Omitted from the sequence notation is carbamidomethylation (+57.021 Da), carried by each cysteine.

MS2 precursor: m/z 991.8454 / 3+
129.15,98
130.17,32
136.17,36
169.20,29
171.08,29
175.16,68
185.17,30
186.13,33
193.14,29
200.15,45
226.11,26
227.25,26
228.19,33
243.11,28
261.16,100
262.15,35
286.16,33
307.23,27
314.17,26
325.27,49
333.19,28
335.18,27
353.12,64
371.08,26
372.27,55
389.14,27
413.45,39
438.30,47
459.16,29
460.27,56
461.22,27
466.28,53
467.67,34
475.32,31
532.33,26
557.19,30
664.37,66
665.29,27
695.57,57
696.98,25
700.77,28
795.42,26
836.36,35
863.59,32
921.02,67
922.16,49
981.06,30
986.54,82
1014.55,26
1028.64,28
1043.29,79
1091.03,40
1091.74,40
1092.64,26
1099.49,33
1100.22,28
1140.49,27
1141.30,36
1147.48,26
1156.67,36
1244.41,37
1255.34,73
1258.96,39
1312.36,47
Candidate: GGTHLNDVSFIRPIFADNELIGFAQNK, very high, 99%
PTMs: none
Calculated mass: 2972.5145 Da
Mass error: -0.0 ppm
Bonds covered: 12 of 26
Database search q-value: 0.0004
Protein match: N-methylhydantoinase (MSMEI_3878, I7GB01)
Protein positions: 103-129
Organism: Mycolicibacterium smegmatis
Observed mass: 2972.514 Da
Fragment assignments: y2 at 261.16, y1-H2O at 129.15, b17²⁺ at 921.02, y6 at 664.37, b4 at 353.12, y4 at 460.27, b5 at 466.28, y19²⁺ at 1091.03, b20²⁺ at 1099.49, b16²⁺ at 863.59, y2-H2O at 243.11, b10 at 1028.64, y20²⁺ at 1140.49, y3 at 389.14, y6 M+1 at 665.29, b4-H2O at 335.18

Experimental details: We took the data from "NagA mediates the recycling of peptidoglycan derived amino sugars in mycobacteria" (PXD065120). Source species: Mycolicibacterium smegmatis. Conditions of this sample: material: whole cells; medium: Middlebrook 7H9; time: mid-exponential phase (OD600 0.8); genotype: wild type. Protease: trypsin. Note that the instrument was Orbitrap Fusion. Fragments were measured at unit resolution, so match them within 0.5 m/z.